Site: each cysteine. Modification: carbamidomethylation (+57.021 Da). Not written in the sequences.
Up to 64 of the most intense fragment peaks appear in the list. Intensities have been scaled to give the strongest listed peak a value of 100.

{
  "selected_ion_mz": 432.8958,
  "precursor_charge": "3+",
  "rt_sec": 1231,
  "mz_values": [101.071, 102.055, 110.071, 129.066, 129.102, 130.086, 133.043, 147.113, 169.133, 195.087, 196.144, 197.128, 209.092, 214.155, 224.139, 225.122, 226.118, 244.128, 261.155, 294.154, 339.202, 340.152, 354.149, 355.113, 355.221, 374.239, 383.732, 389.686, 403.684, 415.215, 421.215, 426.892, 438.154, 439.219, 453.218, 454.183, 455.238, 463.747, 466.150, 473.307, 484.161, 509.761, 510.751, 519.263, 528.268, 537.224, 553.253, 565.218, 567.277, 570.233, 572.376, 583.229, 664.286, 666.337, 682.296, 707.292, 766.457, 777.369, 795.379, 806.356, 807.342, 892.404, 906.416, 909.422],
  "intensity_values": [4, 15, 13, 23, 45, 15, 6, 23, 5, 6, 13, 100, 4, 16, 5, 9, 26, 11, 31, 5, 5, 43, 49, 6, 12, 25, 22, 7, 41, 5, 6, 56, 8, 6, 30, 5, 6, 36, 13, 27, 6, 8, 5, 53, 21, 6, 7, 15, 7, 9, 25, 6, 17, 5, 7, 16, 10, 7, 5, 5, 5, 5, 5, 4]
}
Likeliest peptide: QIECGHVVLNK (confidence 0.99)
PTMs: only the fixed ones | Explained intensity: 66% | Cleavages seen: 9 of 10 | Precursor neutral mass: 1295.666 Da | Residues whose order the peaks leave open: Q1-I2
Ions assigned: 426.89 = precursor-H2O 3+, 519.26 = y9-H2O 2+, 354.15 = b6-H2O 2+, 129.10 = y1-H2O, 403.68 = b7-H2O 2+, 463.75 = y8 2+, 261.16 = y2, 453.22 = b8-H2O 2+, 473.31 = y4, 374.24 = y3, 572.38 = y5, 147.11 = y1, 383.73 = y7 2+, 528.27 = y9 2+, 214.16 = a2, 707.29 = b6-H2O, 102.06 = immonium E, 130.09 = y1-NH3, 110.07 = immonium H, 355.22 = y6 2+, 244.13 = y2-NH3, 766.46 = y7, 570.23 = b5-H2O, 225.12 = b2-NH3, 509.76 = b9-H2O 2+, 567.28 = b10-NH3 2+, 195.09 = int(GH), 455.24 = y8-NH3 2+, 484.16 = int(ECGH), 133.04 = immonium C(cam), 355.11 = int(CGH), 224.14 = b2-H2O, 806.36 = b7-H2O, 294.15 = int(GHV), 906.42 = b8-NH3, 454.18 = int(CGHV), 807.34 = b7-NH3, 101.07 = a1

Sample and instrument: Recorded for this sample: run type: standard; material: synthetic tryptic peptide pool. Spectra from Orbitrap Fusion ETD, fragmentation method HCD. Sample: chemically synthesised peptides.